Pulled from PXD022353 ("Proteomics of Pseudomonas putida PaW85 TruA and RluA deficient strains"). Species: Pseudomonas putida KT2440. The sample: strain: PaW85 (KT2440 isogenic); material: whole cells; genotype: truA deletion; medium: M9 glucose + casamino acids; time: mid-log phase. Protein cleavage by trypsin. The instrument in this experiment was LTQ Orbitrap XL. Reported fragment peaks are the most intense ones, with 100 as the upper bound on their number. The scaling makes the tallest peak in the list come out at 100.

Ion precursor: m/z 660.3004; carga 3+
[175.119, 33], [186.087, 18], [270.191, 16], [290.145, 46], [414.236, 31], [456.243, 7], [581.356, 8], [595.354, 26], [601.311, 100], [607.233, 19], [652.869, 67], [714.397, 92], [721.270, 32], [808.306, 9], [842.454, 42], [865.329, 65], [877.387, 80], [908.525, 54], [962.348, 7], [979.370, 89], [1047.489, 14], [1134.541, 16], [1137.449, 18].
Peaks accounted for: y1 (175.119); y2 (290.145); y5 (607.233); y6 (721.270); y7 (808.306); y8 (865.329); y9 (979.370); y11 (1137.449); b5 (601.311); b6 (714.397); b7 (842.454); y9-NH3 (962.348); b8-H2O++ (456.243); internal AN (186.087)
Rank 1: MRELALQSANGSNSDDDR (99%)
Modified residues: none
Calculated mass: 1977.8810 Da
Cleavages seen: 10 of 17
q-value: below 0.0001
Taxon: Pseudomonas putida
Order taken from the database: M1-A5, S8-A9, S14-D16